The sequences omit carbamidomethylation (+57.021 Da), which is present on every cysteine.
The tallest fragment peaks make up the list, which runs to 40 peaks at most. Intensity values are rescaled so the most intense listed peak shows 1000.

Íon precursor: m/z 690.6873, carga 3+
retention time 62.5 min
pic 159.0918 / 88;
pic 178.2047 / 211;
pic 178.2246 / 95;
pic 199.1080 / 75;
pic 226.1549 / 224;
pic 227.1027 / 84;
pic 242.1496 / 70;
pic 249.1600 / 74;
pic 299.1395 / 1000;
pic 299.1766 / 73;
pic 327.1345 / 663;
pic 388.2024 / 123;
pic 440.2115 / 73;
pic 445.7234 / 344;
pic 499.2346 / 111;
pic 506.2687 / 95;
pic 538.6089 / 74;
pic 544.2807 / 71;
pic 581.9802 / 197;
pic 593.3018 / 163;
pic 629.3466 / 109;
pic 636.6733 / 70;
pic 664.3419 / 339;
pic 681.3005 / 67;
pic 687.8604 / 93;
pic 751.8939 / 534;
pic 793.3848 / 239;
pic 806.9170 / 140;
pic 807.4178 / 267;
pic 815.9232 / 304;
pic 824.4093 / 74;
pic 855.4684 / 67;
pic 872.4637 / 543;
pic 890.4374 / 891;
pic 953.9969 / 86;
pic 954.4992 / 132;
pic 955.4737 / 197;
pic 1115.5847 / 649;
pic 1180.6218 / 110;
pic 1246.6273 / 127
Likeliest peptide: YYLQGAKMPKPEASFSPR (prob. 0.99)
Mods: none
Chemical formula: C95H144N24O26S
Calculated monoisotopic mass: 2069.0404 Da
Bond coverage: 12 of 17
Residues whose order the peaks leave open: G5-A6, P9-K10, F15-R18
Ion assignments: 506.2687 y4; 593.3018 y5 +S; 664.3419 y6 +A; 793.3848 y7 +E; 890.4374 y8 +P; 445.7234 y8++; 1115.5847 y10 +PK; 1246.6273 y11 +M; 687.8604 y12++ +K; 751.8939 y14++ +GA; 815.9232 y15++ +Q; 544.2807 y15+++; 872.4637 y16++ +L; 581.9802 y16+++; 953.9969 y17++ +Y; 327.1345 b2 +YY; 955.4737 b8; 1180.6218 b10 +PK; 806.9170 y15-H2O++; 299.1395 a2; 199.1080 internal-PE-CO; 226.1549 internal-PK; 227.1027 internal-PE; 242.1496 internal-LQ; 388.2024 internal-GAKM; 807.4178 y15-H2O++ isotope; 954.4992 y17++ isotope

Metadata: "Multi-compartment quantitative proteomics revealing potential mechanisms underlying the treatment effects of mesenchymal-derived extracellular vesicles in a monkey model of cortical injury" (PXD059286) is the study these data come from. The origin of the sample is Macaca mulatta. Recorded for this sample: material: depleted plasma; health: cortical injury of primary motor cortex; time: 14 days after injury (before second infusion). The peptides come from proteins digested with trypsin. The spectra come from Orbitrap Fusion Lumos, and fragmentation was by HCD.